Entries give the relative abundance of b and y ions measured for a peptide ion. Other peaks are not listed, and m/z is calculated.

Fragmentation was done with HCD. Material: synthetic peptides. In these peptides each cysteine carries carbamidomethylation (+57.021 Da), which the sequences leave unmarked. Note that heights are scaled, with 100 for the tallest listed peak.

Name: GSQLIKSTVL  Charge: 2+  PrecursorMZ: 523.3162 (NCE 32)
132.102 100 y1
145.061 14 b2
231.170 25 y2
273.119 52 b3
314.195 2 b6++
386.203 68 b4
408.235 2 b8++
419.250 3 y4
499.287 36 b5
547.345 56 y5
627.382 4 b6
660.429 53 y6
714.414 12 b7
773.513 29 y7
815.462 34 b8
901.572 2 y8
914.531 15 b9

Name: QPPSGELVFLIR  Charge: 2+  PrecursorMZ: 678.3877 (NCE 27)
175.119 16 y1
226.119 4 b2
288.203 15 y2
401.287 18 y3
548.355 51 y4
565.832 100 y10++
614.358 17 y11++
647.424 32 y5
760.508 34 y6
889.551 14 y7
946.572 22 y8
1033.604 19 y9
1130.657 86 y10

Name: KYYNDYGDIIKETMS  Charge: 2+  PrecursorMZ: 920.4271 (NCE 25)
237.090 11 y2
292.166 11 b2
455.229 15 b3
467.181 11 y4
569.272 6 b4
595.276 58 y5
684.299 32 b5
708.360 21 y6
751.862 69 b12++
802.386 100 b13++
847.362 20 b6
856.380 9 y14++
867.906 91 b14++
936.471 7 y8
993.492 10 y9
1019.411 38 b8
1132.495 40 b9
1156.555 25 y10
1245.579 68 b10

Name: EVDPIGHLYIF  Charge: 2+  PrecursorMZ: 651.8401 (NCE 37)
166.086 100 y1
229.118 18 b2
279.170 30 y2
344.145 3 b3
554.282 3 b5
692.377 5 y5
748.362 30 b7
749.398 12 y6
861.446 33 b8
959.535 12 y8
1024.510 23 b9
1074.562 5 y9
1137.594 4 b10

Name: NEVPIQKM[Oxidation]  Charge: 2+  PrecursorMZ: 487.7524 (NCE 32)
166.053 4 y1
244.093 100 b2
294.148 27 y2
316.675 16 y5++
343.161 39 b3
422.207 14 y3
535.291 6 y4
632.344 95 y5
731.412 12 y6

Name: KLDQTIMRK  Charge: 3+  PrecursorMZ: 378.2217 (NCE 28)
147.113 7 y1
217.631 4 y3++
242.186 3 b2
274.173 5 y4++
293.663 1 b5++
303.214 8 y2
324.697 2 y5++
357.213 11 b3
388.726 5 y6++
434.254 100 y3
446.239 13 y7++
485.272 11 b4
493.776 6 b8++
502.781 23 y8++
547.338 41 y4
586.320 10 b5
648.386 21 y5
776.445 6 y6
891.472 5 y7

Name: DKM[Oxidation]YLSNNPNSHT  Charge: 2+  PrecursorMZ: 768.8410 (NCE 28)
244.129 55 b2
257.124 29 y2
344.156 15 y3
391.165 23 b3
392.173 2 y7++
458.199 5 y4
554.228 25 b4
555.252 72 y5
640.782 2 b11++
647.280 10 y11++
667.312 41 b5
669.295 26 y6
709.312 24 b12++
711.328 24 y12++
754.344 8 b6
783.338 22 y7
868.387 7 b7
870.370 100 y8
982.430 18 b8
983.454 48 y9
1079.483 2 b9
1146.517 45 y10
1193.526 5 b10
1280.558 5 b11
1293.553 14 y11

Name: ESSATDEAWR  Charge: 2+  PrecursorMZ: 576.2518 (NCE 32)
175.119 21 y1
217.082 12 b2
304.114 5 b3
361.198 20 y2
375.151 1 b4
389.180 2 y6++
432.235 33 y3
561.278 47 y4
676.305 77 y5
777.353 100 y6
848.390 46 y7
935.422 42 y8
1022.454 8 y9

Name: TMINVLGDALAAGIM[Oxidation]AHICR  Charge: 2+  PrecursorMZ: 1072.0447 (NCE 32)
175.119 45 y1
233.095 61 b2
335.150 22 y2
346.180 32 b3
448.234 12 y3
460.222 41 b4
559.291 59 b5
585.293 15 y4
656.330 19 y5
899.459 17 y17++
915.460 22 b9
916.449 16 y7
973.471 54 y8
1044.508 93 y9
1115.545 100 y10
1228.629 43 y11
1299.666 40 y12
1471.714 94 y14
1584.798 17 y15

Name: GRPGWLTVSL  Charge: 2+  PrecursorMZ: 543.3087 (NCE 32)
132.102 37 y1
214.130 14 b2
219.134 100 y2
277.645 2 b5++
318.202 5 y3
334.187 7 b6++
368.204 2 b4
384.711 23 b7++
434.245 11 b8++
477.761 7 b9++
554.283 22 b5
667.367 34 b6
768.415 65 b7
867.484 68 b8
872.488 3 y8
954.516 20 b9

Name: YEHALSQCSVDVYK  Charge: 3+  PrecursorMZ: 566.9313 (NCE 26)
147.113 17 y1
293.113 4 b2
307.650 6 b5++
310.176 22 y2
355.690 3 y6++
409.245 12 y3
415.196 20 b7++
430.172 7 b3
435.705 25 y7++
495.211 14 b8++
499.734 4 y8++
501.209 16 b4
524.271 42 y4
543.250 8 y9++
614.293 35 b5
623.340 41 y5
645.775 9 b11++
701.325 25 b6
703.840 8 y12++
710.372 100 y6
829.384 22 b7
870.403 90 y7
989.415 4 b8
1076.447 4 b9
1290.542 3 b11

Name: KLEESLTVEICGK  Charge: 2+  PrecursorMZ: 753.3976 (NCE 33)
147.113 23 y1
204.134 41 y2
242.186 15 b2
364.165 100 y3
371.229 14 b3
477.249 47 y4
500.271 9 b4
587.304 4 b5
606.292 47 y5
700.388 11 b6
705.360 24 y6
801.435 10 b7
806.408 36 y7
900.504 14 b8
919.492 16 y8
1006.524 30 y9
1029.546 20 b9
1135.566 24 y10
1142.630 8 b10
1264.609 43 y11
1377.693 19 y12

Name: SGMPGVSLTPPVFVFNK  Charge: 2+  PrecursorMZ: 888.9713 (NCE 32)
147.113 6 y1
261.156 10 y2
276.101 4 b3
408.224 13 y3
430.175 5 b5
474.271 3 y8++
507.293 9 y4
529.244 10 b6
616.276 3 b7
654.361 14 y5
751.424 15 y14++
816.945 2 y15++
830.408 3 b9
850.482 7 y7
947.535 100 y8
1048.583 30 y9
1161.667 9 y10
1248.699 23 y11
1347.767 2 y12
1516.787 1 b15